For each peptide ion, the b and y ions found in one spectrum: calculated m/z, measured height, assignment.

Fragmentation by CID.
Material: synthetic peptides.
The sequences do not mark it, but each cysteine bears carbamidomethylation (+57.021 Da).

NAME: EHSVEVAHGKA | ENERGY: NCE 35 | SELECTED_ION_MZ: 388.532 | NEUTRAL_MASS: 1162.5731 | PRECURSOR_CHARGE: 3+
206.619;6.5 = y4 2+
242.137;6.5 = y5 2+
267.109;6.5 = b2
275.171;3.2 = y3
291.630;9.7 = b5 2+
356.193;6.5 = y7 2+
376.682;100.0 = b7 2+
405.727;3.2 = y8 2+
412.230;9.7 = y4
449.243;48.4 = y9 2+
483.267;3.2 = y5
537.770;12.9 = b10 2+
582.252;3.2 = b5

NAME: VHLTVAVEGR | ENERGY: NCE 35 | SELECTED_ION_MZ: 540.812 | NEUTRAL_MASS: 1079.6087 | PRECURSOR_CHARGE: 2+
361.183;6.0 = y3
460.251;13.0 = y4
491.277;55.0 = y9 2+
531.289;47.0 = y5
550.335;14.0 = b5
621.372;9.0 = b6
630.357;25.0 = y6
720.440;5.0 = b7
731.405;85.0 = y7
844.489;100.0 = y8
849.483;8.0 = b8

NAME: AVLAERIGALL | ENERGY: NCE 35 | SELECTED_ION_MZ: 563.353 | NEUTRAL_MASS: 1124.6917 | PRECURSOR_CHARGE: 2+
171.113;4.0 = b2
245.186;18.0 = y2
284.197;12.0 = b3
316.223;7.0 = y3
355.234;13.0 = b4
373.245;8.0 = y4
405.745;1.0 = b8 2+
441.264;36.0 = b9 2+
478.300;73.0 = y9 2+
484.277;31.0 = b5
486.329;17.0 = y5
497.806;100.0 = b10 2+
527.835;6.0 = y10 2+
640.378;17.0 = b6
642.430;13.0 = y6
753.462;29.0 = b7
771.472;32.0 = y7
810.483;31.0 = b8
842.509;34.0 = y8
881.520;57.0 = b9
955.594;33.0 = y9
994.604;12.0 = b10

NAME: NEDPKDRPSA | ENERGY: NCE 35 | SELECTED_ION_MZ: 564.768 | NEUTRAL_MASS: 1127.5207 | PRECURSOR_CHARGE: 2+
244.093;22.0 = b2
274.140;4.0 = y3
337.185;2.0 = y6 2+
359.120;26.0 = b3
385.711;88.0 = y7 2+
428.201;2.0 = b7 2+
430.241;13.0 = y4
443.225;12.0 = y8 2+
507.746;8.0 = y9 2+
520.244;2.0 = b9 2+
545.268;15.0 = y5
673.363;3.0 = y6
699.294;6.0 = b6
770.416;100.0 = y7
855.396;5.0 = b7
885.442;10.0 = y8

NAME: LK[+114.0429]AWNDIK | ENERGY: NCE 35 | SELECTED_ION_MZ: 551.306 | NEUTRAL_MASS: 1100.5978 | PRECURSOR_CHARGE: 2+
245.137;2.0 = y4 2+
260.197;32.0 = y2
338.177;1.0 = y5 2+
356.229;20.0 = b2
375.224;3.0 = y3
421.711;2.0 = b6 2+
427.266;12.0 = b3
489.267;9.0 = y4
494.764;50.0 = y7 2+
613.346;8.0 = b4
675.346;23.0 = y5
727.389;3.0 = b5
746.383;100.0 = y6
842.416;44.0 = b6
955.500;16.0 = b7
988.521;2.0 = y7

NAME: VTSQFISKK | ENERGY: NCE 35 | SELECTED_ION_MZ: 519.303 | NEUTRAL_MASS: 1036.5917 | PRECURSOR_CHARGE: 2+
201.123;19.0 = b2
275.208;4.0 = y2
362.240;24.0 = y3
375.729;3.0 = y6 2+
416.214;3.0 = b4
419.245;80.0 = y7 2+
446.250;3.0 = b8 2+
469.769;100.0 = y8 2+
475.324;27.0 = y4
563.282;7.0 = b5
622.392;27.0 = y5
676.366;7.0 = b6
750.451;14.0 = y6
763.398;3.0 = b7
837.483;84.0 = y7
891.493;5.0 = b8
938.531;10.0 = y8

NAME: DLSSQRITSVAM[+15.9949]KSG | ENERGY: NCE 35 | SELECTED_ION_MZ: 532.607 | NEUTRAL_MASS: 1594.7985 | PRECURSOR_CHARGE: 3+
229.118;11.0 = b2
291.166;1.0 = y3
316.150;4.0 = b3
344.175;2.0 = b6 2+
348.173;3.0 = y7 2+
398.697;4.0 = y8 2+
400.717;10.0 = b7 2+
438.202;7.0 = y4
451.241;23.0 = b8 2+
455.239;1.0 = y9 2+
494.757;5.0 = b9 2+
509.239;23.0 = y5
544.291;6.0 = b10 2+
579.809;5.0 = b11 2+
597.319;5.0 = y11 2+
608.307;6.0 = y6
640.835;10.0 = y12 2+
653.327;2.0 = b12 2+
684.351;100.0 = y13 2+
687.342;4.0 = b6
695.339;13.0 = y7
717.375;9.0 = b13 2+
760.891;5.0 = b14 2+
796.387;6.0 = y8
800.426;3.0 = b7
901.474;3.0 = b8
988.506;1.0 = b9

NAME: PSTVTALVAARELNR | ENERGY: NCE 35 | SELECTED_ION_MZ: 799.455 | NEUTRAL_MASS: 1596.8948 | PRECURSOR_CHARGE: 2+
286.140;5.9 = b3
289.162;3.9 = y2
385.208;11.8 = b4
402.246;35.3 = y3
486.256;7.8 = b5
521.312;19.6 = y9 2+
531.289;21.6 = y4
557.293;19.6 = b6
598.835;5.9 = b12 2+
607.354;7.8 = y11 2+
655.377;3.9 = b13 2+
656.888;3.9 = y12 2+
670.377;27.4 = b7
687.390;3.9 = y5
707.412;17.7 = y13 2+
712.399;2.0 = b14 2+
750.928;23.5 = y14 2+
758.427;7.8 = y6
769.445;51.0 = b8
829.464;13.7 = y7
840.483;3.9 = b9
911.520;64.7 = b10
928.532;11.8 = y8
1041.616;7.8 = y9
1067.621;19.6 = b11
1112.653;7.8 = y10
1196.663;100.0 = b12
1213.701;7.8 = y11
1309.747;15.7 = b13
1423.790;70.6 = b14

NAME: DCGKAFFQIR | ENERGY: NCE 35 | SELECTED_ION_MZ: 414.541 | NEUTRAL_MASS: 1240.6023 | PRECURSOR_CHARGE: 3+
175.119;4.0 = y1
208.634;2.0 = y3 2+
276.065;19.0 = b2
282.169;9.0 = y4 2+
288.203;14.0 = y2
340.147;7.0 = b6 2+
355.703;3.0 = y5 2+
391.221;5.0 = y6 2+
455.269;2.0 = y7 2+
461.181;1.0 = b4
477.711;2.0 = b8 2+
483.780;100.0 = y8 2+
532.218;2.0 = b5
563.330;16.0 = y4
679.287;4.0 = b6
710.398;1.0 = y5
781.436;2.0 = y6

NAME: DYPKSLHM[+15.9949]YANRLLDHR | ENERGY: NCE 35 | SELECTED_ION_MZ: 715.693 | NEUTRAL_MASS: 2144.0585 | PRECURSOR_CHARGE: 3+
312.178;30.0 = y2
704.361;2.0 = b6
746.854;5.0 = b12 2+
821.418;9.0 = y13 2+
859.938;14.0 = b14 2+
885.465;22.0 = y14 2+
917.451;100.0 = b15 2+
933.991;7.0 = y15 2+
985.981;3.0 = b16 2+

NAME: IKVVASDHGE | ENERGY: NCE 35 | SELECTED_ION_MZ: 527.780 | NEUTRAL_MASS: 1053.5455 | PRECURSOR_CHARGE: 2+
205.082;1.0 = y2
242.186;19.0 = b2
256.184;6.0 = b5 2+
341.255;15.0 = b3
342.141;8.0 = y3
425.743;3.0 = b8 2+
440.323;9.0 = b4
454.253;7.0 = b9 2+
457.168;4.0 = y4
471.238;22.0 = y9 2+
511.360;7.0 = b5
544.200;13.0 = y5
598.392;3.0 = b6
615.237;30.0 = y6
713.419;4.0 = b7
714.305;47.0 = y7
813.374;100.0 = y8
850.478;4.0 = b8

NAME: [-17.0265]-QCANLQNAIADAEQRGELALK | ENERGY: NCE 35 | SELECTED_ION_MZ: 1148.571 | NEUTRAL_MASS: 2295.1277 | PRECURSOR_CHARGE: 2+
331.234;1.0 = y3
343.107;2.0 = b3
444.318;7.0 = y4
457.150;11.0 = b4
570.234;50.0 = b5
573.361;1.0 = y5
630.382;4.0 = y6
650.846;1.0 = y12 2+
698.293;6.0 = b6
742.907;2.0 = y14 2+
786.483;12.0 = y7
799.928;7.0 = y15 2+
812.336;12.0 = b7
833.884;1.0 = b15 2+
863.958;3.0 = y16 2+
883.373;100.0 = b8
914.542;20.0 = y8
920.500;8.0 = y17 2+
926.916;2.0 = b17 2+
977.521;6.0 = y18 2+
983.458;2.0 = b18 2+
996.457;12.0 = b9
1013.040;2.0 = y19 2+
1043.584;11.0 = y9
1067.494;4.0 = b10
1075.518;1.0 = b20 2+
1114.621;78.0 = y10
1182.521;1.0 = b11
1229.648;23.0 = y11
1253.558;1.0 = b12
1300.686;45.0 = y12
1413.770;17.0 = y13
1484.807;12.0 = y14
1510.659;1.0 = b14
1598.850;12.0 = y15
1666.760;5.0 = b15
1723.782;1.0 = b16
1726.908;3.0 = y16
1852.824;9.0 = b17
1965.908;5.0 = b18